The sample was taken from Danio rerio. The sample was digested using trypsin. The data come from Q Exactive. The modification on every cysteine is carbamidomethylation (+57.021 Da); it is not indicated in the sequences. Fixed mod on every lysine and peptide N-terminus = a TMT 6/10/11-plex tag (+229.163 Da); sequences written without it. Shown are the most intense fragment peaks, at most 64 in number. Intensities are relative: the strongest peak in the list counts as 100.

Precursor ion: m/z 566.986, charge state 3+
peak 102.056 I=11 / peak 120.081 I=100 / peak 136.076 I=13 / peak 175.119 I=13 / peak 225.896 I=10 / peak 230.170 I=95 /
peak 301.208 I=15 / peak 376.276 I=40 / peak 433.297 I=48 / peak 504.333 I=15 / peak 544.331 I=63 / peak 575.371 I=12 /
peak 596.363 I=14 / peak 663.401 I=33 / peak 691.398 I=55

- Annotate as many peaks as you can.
  imm F at 120.081 | intact tag at 230.170 | b1 at 301.208 | y1 at 376.276 | y2 at 433.297 | y3 at 504.333 | b4 at 544.331 | y4 at 575.371 | a5 at 663.401 | b5 at 691.398

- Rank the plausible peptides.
  AVSGFFTANAAGK
How sure: 99%

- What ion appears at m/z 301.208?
  mz=301.208; ion=b1; description=the first residue (A), charge 1+